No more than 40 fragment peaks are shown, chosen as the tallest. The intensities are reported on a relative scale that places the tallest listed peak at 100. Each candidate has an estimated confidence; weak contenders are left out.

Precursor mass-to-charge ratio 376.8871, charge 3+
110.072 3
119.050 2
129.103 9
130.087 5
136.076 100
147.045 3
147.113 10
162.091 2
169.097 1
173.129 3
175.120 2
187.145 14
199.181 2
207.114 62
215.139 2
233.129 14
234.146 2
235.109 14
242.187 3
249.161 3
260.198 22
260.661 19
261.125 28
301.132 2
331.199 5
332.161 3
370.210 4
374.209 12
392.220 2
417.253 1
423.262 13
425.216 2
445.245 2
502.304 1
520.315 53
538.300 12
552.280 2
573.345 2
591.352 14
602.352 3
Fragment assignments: 110.072 immonium H, 129.103 y1-H2O+, 130.087 y1-NH3+, 136.076 immonium Y, 147.113 y1+, 199.181 a2+, 234.146 y2+, 331.199 y3+, 370.210 y7++, 602.352 y6+
Possible peptides:
* LLYHGTIPSK	high, 99%
PTMs: none | Chemical formula: C53H85N13O14 | Matched intensity: 31% | Organism: Saccharomyces cerevisiae | Precursor neutral mass: 1127.639 Da | Stretches of unproven order: L1-Y3, G5-I7

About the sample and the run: organism=Saccharomyces cerevisiae. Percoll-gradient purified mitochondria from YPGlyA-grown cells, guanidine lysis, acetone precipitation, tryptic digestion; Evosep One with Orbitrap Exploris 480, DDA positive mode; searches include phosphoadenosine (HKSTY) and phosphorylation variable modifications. The sample: material: mitochondria; genotype: wild type; method: Orbitrap Exploris 480, DDA positive mode. Digestion was done with trypsin. Fragmentation used: HCD.